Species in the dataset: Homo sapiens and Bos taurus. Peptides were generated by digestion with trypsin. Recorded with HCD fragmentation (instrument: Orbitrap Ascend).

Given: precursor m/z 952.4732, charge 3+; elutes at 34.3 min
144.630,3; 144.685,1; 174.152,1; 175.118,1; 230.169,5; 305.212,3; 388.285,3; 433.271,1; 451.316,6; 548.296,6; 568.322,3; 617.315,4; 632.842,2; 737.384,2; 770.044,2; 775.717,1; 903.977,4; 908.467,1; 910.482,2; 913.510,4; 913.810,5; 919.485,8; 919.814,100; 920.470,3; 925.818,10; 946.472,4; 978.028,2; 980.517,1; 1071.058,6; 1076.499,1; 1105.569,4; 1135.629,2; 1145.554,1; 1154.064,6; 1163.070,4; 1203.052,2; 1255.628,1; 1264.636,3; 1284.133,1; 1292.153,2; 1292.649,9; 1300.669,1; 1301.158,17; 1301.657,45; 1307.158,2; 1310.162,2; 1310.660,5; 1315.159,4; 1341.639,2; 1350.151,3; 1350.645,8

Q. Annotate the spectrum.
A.
* 451.316 = y1
* 1135.629 = y7
* 568.322 = y7++
* 632.842 = y8++
* 913.510 = y10++
* 978.028 = y11++
* 1071.058 = y13++
* 770.044 = y14+++
* 433.271 = b2
* 548.296 = b3
* 1145.554 = b15++
* 1203.052 = b16++
* 1105.569 = y14-H3PO4++
* 1163.070 = y15-H3PO4++
* 617.315 = b4-H3PO4
* 1154.064 = b16-H3PO4++
* 919.814 = precursor-H3PO4+++
* 946.472 = precursor-H2O+++
* 305.212 = tag ion

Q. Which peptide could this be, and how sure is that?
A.
* (tmtpro)-GADS(ph)GEEK(tmtpro)EEGINREDK(tmtpro): very high